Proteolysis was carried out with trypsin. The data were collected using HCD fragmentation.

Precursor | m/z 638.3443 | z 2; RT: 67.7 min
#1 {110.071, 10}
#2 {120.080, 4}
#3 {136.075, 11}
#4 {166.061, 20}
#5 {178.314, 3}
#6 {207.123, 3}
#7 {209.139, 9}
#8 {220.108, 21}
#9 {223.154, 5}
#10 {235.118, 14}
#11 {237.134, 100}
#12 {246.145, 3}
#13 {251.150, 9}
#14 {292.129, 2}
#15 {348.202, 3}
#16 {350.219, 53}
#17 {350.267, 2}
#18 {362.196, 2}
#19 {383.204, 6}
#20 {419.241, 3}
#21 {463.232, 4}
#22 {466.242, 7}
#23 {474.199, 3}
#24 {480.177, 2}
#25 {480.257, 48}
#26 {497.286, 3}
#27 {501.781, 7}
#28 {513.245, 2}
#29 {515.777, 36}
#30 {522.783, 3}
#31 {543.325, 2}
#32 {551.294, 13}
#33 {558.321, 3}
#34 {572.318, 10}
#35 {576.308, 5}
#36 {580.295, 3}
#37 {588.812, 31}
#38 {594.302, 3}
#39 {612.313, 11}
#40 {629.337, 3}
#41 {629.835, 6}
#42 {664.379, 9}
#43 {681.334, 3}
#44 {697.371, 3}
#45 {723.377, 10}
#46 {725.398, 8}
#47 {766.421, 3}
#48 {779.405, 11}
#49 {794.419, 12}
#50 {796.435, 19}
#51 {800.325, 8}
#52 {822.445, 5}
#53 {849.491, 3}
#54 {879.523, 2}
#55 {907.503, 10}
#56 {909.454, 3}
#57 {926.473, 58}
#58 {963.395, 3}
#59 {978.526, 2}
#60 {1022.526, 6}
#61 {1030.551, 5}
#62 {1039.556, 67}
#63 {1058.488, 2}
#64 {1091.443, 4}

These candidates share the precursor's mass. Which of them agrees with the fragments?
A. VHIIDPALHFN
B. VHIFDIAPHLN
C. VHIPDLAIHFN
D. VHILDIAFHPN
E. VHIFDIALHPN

B (VHIFDIAPHLN).

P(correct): 99%
Fragment annotation: 246.15 y_2; 383.20 y_3; 480.26 y_4; 551.29 y_5; 664.38 y_6; 779.41 y_7; 926.47 y_8; 1039.56 y_9; 588.81 y_10^2; 237.13 b_2; 350.22 b_3; 497.29 b_4; 612.31 b_5; 725.40 b_6; 796.44 b_7; 1030.55 b_9; 515.78 b_9^2; 572.32 b_10^2; 463.23 y_4-NH3; 909.45 y_8-NH3; 1022.53 y_9-NH3; 580.30 y_10-NH3^2; 594.30 b_5-H2O; 209.14 a_2; 629.34 p-H2O^2; 629.84 p-NH3^2; 207.12 internal PH-CO; 223.15 internal HI-CO; 235.12 internal PH; 251.15 internal HI; 348.20 internal PHL; 419.24 internal IAPH; 513.25 internal HIFD; 110.07 imm. H; 120.08 imm. F